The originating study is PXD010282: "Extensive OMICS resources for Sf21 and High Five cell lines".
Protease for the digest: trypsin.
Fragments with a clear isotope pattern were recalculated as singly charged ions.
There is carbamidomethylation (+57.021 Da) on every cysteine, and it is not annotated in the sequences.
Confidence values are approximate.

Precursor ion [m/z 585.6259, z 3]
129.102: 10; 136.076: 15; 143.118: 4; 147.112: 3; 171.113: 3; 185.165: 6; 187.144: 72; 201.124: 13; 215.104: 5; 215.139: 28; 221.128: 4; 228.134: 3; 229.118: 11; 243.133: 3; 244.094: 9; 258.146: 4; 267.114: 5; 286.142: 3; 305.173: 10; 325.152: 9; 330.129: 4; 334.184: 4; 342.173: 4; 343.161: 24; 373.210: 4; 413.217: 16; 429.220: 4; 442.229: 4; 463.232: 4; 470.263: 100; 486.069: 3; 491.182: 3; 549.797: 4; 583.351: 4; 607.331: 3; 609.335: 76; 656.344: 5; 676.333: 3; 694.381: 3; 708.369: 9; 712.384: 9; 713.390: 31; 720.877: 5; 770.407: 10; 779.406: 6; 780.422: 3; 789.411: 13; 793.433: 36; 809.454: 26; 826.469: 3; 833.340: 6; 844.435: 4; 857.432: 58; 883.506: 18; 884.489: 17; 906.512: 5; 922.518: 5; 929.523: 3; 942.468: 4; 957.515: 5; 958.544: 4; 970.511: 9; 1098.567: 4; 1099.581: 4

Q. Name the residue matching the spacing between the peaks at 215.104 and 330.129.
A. The peaks are 115.025 apart, matching aspartate (D) with residue mass 115.027.

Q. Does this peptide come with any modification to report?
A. Yes, it has oxidation on M5.

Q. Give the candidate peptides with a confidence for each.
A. VDDLM[+15.9949]DQLSIPVHEK - 99%

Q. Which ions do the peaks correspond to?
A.
  147.112 y1+
  413.217 y3+
  609.335 y5+
  305.173 y5++
  809.454 y7+
  922.518 y8+
  215.104 b2+
  330.129 b3+
  833.340 b7+
  129.102 y1-H2O+
  258.146 y2-H2O+

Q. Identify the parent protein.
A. General transcription and DNA repair factor IIH subunit TFB5 (LOC113497325, A0A7E5VWH5, Trichoplusia ni), residues 57 to 71.

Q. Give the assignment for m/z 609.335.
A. Ion y5+ is the peak at m/z 609.335: the last 5 residues (PVHEK), charge 1+.

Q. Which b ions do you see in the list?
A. b2, b3 and b7.